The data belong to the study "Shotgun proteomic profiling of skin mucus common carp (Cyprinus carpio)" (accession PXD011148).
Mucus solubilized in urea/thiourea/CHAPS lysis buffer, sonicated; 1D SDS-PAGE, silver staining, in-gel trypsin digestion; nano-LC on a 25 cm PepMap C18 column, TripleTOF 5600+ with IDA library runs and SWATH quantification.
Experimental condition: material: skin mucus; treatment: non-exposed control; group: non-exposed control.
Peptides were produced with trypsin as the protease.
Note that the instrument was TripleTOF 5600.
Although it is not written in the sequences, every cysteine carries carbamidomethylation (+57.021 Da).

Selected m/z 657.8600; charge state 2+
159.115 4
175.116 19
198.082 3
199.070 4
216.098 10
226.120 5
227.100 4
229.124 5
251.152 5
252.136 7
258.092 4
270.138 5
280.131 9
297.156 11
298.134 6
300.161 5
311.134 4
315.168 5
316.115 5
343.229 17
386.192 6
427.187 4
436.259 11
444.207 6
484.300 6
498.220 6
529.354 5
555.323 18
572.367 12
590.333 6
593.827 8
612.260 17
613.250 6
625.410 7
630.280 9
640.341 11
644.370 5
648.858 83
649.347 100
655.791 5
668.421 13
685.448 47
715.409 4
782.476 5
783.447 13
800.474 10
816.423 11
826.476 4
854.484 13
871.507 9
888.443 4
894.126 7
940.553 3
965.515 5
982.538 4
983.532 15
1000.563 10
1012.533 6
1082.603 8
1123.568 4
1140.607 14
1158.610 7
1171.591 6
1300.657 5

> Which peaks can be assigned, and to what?
175.116	y1 +R
572.367	y5
685.448	y6 +I
343.229	y6(2+)
800.474	y7 +D
871.507	y8 +A
436.259	y8(2+)
1000.563	y9 +E
593.827	y11(2+) +SV
216.098	b2 +QS
315.168	b3 +V
444.207	b4 +E
630.280	b6 +AD
1140.607	b11
484.300	y4-NH3
668.421	y6-NH3
782.476	y7-H2O
783.447	y7-NH3
854.484	y8-NH3
982.538	y9-H2O
983.532	y9-NH3
1082.603	y10-NH3
199.070	b2-NH3
297.156	b3-H2O
298.134	b3-NH3
427.187	b4-NH3
498.220	b5-NH3
612.260	b6-H2O
613.250	b6-NH3
1123.568	b11-NH3
648.858	parent-H2O(2+)
649.347	parent-NH3(2+)
316.115	internal EAD

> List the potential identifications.
QSVEADIAGLRR (very strong)

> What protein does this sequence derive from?
Keratin 91 (LOC109112079, A0A8C1M4Z8), residues 205 to 216; number of other genes with the same peptide: 25.